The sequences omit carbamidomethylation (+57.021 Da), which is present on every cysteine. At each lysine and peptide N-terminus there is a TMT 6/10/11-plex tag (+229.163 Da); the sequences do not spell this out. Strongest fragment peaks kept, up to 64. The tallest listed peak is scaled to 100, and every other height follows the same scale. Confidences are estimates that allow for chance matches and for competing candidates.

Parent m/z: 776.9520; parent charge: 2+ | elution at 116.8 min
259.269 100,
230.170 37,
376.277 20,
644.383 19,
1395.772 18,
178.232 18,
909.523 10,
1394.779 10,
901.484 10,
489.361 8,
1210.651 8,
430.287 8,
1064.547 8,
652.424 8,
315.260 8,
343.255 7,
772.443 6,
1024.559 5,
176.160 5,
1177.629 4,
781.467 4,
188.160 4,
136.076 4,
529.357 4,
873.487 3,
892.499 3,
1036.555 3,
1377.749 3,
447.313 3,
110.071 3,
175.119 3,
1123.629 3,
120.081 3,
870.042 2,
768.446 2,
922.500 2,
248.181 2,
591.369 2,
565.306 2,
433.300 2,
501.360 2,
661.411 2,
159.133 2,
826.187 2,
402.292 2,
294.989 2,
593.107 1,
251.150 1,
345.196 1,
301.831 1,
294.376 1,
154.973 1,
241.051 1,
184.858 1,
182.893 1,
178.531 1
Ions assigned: y1 at 376.277, y2 at 489.361, y3 at 652.424, y4 at 781.467, y5 at 909.523, y6 at 1024.559, y7 at 1123.629, y8 at 1210.651, b1 at 343.255, b2 at 430.287, b3 at 529.357, b4 at 644.383, b5 at 772.443, b6 at 901.484, b7 at 1064.547, b8 at 1177.629, y5-NH3 at 892.499, a1 at 315.260, a2 at 402.292, a3 at 501.360, a6 at 873.487, a7 at 1036.555, p-NH3++ at 768.446, imm. Y at 136.076, intact tag at 230.170
Top hit: LSVDQEYLK
Conf.: 99%
Modified residues: only the fixed ones; Molecular formula: C65[13C]8H119N13[15N]2O21; Intensity explained: 50%; Cleavages seen: 8 of 8; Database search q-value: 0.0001; Species: Bacillus subtilis; Measured neutral mass: 1551.889 Da; Stretches of unproven order: none

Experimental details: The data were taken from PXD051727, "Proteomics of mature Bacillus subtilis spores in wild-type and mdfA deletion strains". Species sampled: Bacillus subtilis PY79. Experimental condition: strain: PY79; material: mature spores; extract: high pH reversed-phase peptide fraction; fraction: 3. Proteolysis: trypsin. MS instrument: Orbitrap Fusion.